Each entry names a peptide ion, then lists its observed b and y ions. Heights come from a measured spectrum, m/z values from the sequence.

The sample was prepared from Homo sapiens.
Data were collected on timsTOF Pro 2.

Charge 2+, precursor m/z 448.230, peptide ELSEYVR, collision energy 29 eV
274.187	22	y2
437.251	12	y3
566.293	22	y4
653.325	100	y5
721.340	17	b6
766.409	19	y6

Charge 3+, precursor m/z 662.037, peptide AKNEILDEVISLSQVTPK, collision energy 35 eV
345.213	33	y3
392.714	18	b7++
430.248	16	y8++
444.282	26	y4
457.235	19	b8++
506.769	33	b9++
536.324	23	y10++
556.309	12	b5
572.340	2	y5
606.827	21	b11++
658.359	14	y12++
659.372	100	y6
669.393	11	b6
714.901	20	y13++
771.443	12	y14++
772.456	21	y7
784.420	19	b7
820.449	23	b15++
859.488	99	y8
913.463	41	b8
972.572	65	y9
1012.531	51	b9
1071.641	17	y10
1125.615	12	b10

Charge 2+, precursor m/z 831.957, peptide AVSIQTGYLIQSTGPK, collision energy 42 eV
244.166	34	y2
258.145	56	b3
371.229	36	b4
402.235	19	y4
489.267	48	y5
499.287	10	b5
600.335	39	b6
617.325	60	y6
657.357	40	b7
730.409	31	y7
820.420	26	b8
843.493	100	y8
933.504	23	b9
1006.557	49	y9
1046.588	22	b10
1063.578	66	y10
1164.626	32	y11
1261.679	19	b12
1292.684	46	y12
1492.801	7	y14

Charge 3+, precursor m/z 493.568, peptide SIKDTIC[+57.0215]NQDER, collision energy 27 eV
304.162	52	y2
419.188	76	y3
444.245	89	b4
545.293	100	b5
547.247	50	y4
639.791	77	y10++
658.377	61	b6
661.290	60	y5
818.408	26	b7
821.321	55	y6
932.451	61	b8
1035.452	84	y8
1150.479	28	y9

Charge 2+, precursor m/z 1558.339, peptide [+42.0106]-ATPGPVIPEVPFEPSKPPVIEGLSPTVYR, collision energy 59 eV
369.177	88	b4
565.298	39	b6
635.351	100	y5
678.382	59	b7
1427.789	62	y13
1560.794	17	b15

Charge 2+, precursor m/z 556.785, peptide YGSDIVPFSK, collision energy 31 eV
308.124	25	b3
381.213	22	y3
423.151	35	b4
478.266	100	y4
536.235	18	b5
577.334	62	y5
635.304	29	b6
690.419	24	y6
805.445	38	y7
892.477	26	y8
949.499	57	y9

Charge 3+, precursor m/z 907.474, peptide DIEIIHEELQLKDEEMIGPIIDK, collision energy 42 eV
229.118	50	b2
375.224	35	y3
471.245	56	b4
584.329	60	b5
642.382	15	y6
694.361	100	y12++
721.388	6	b6
731.401	34	b12++
871.474	45	y15++
886.507	50	y8
1125.588	39	y19++
1182.130	71	y20++
1220.616	48	b10
1259.619	22	y11
1387.714	34	y12